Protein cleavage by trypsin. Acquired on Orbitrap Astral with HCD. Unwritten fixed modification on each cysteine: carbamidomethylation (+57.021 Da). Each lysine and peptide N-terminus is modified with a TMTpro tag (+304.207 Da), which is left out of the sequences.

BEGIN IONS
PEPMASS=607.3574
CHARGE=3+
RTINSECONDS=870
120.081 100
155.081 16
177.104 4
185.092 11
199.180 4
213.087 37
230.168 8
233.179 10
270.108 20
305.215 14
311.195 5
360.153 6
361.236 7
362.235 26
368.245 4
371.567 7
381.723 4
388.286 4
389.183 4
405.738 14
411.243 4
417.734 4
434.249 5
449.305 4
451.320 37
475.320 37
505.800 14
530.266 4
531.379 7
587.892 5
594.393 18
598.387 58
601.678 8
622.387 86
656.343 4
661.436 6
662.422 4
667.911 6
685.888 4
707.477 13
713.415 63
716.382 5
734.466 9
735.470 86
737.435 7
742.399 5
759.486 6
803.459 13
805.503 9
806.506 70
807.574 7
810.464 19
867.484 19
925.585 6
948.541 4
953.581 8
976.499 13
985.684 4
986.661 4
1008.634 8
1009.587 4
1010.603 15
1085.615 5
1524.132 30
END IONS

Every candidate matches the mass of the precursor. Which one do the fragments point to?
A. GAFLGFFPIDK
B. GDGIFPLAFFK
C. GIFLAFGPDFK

The answer is C. Matched b and y fragment ions: 2 for A, 3 for B and 14 for C.

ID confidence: high, 99%
Assigned peaks:
  120.08 F immonium
  155.08 GP internal
  185.09 PD-CO internal
  213.09 PD internal
  270.11 GPD internal
  305.22 whole tag
  360.15 PDF internal
  362.24 b1
  405.74 y4++
  434.25 y5++
  451.32 y1
  475.32 b2
  594.39 a3
  598.39 y2
  601.68 precursor-NH3+++
  622.39 b3
  707.48 a4
  713.42 y3
  735.47 b4
  806.51 b5
  810.46 y4
  867.48 y5
  925.59 a6
  953.58 b6
  1010.60 b7